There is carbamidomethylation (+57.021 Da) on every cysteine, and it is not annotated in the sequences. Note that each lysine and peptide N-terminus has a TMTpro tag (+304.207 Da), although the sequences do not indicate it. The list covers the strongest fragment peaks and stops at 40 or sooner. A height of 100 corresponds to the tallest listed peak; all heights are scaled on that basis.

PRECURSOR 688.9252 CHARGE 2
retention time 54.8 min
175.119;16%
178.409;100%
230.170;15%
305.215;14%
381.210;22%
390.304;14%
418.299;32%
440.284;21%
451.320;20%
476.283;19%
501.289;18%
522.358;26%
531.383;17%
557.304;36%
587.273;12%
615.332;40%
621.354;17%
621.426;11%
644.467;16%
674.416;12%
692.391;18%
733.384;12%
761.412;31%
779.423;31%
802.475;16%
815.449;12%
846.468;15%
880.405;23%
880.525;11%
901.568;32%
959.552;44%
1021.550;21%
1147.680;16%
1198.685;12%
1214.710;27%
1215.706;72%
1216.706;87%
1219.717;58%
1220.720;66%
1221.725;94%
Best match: ILLAGEITSR (prob. 0.99)
Formula: C55[13C]7H110N14[15N]2O18
Calculated monoisotopic mass: 1375.8360 Da
Mass error: -0.1 ppm
Intensity explained: 20%
Cleavages seen: 5 of 9
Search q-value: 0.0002
Source protein: S-adenosylmethionine synthase isoform type-2 (MAT2A, P31153)
Protein positions: 65-74
Observed mass: 1375.836 Da
Assignments: y1 at 175.12; y4 at 476.28; y7 at 733.38; y8 at 846.47; y9 at 959.55; b1 at 418.30; b2 at 531.38; b3 at 644.47; b6 at 901.57; a1 at 390.30; intact tag at 305.22

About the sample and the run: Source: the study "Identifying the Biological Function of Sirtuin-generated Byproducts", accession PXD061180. Taxonomy: Homo sapiens. The sample: strain: HCT116; material: cell lysate; extract: soluble fraction after 48-58 °C heat gradient; multiplexed treatments: water control, O-acetyl-ADP-ribose, ADP-ribose, nicotinamide, NAD, AMP (1 mM each). The protease used was trypsin. The spectra come from Orbitrap Fusion Lumos, and fragmentation was by HCD.